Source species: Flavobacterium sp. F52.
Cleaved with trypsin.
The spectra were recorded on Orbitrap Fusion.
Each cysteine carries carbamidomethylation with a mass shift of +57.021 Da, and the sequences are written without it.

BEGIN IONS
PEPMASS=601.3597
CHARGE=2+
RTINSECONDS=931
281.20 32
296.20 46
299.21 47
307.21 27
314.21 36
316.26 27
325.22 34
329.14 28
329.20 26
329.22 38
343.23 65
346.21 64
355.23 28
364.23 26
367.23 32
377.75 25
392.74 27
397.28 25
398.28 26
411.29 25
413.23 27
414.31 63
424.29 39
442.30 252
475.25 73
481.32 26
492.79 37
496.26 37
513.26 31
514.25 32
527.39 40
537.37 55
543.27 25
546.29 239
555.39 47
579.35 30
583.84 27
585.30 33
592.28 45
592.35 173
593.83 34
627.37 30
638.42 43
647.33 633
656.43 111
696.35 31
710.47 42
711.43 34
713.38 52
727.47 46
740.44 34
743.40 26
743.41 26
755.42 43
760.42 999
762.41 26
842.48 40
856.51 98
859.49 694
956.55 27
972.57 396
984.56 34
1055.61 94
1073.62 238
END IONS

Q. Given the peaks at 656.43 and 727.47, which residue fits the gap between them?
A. Measured gap 71.04 versus residue mass 71.04: a match to alanine (A).

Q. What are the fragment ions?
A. 346.21 y3 +QAK | 475.25 y4 +E | 546.29 y5 +A | 647.33 y6 +T | 760.42 y7 +L | 859.49 y8 +V | 972.57 y9 +I | 1073.62 y10 +T | 343.23 b3 +KTI | 442.30 b4 +V | 555.39 b5 +L | 656.43 b6 +T | 727.47 b7 +A | 364.23 b7^2 | 856.51 b8 +E | 984.56 b9 +Q | 492.79 b9^2 | 1055.61 b10 +A | 743.40 y7-17 | 325.22 b3-18 | 424.29 b4-18 | 537.37 b5-18 | 638.42 b6-18 | 355.23 b7-18^2 | 414.31 a4 | 527.39 a5 | 592.35 precursor-18^2 | 314.21 int(TIV) | 329.14 int(AEQ)

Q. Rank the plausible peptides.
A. KTIVLTAEQAK
Confidence: firm
Competing matches: nothing close

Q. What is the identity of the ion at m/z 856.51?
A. Assignment for m/z 856.51: b8, i.e. the first 8 residues (KTIVLTAE), charge 1+.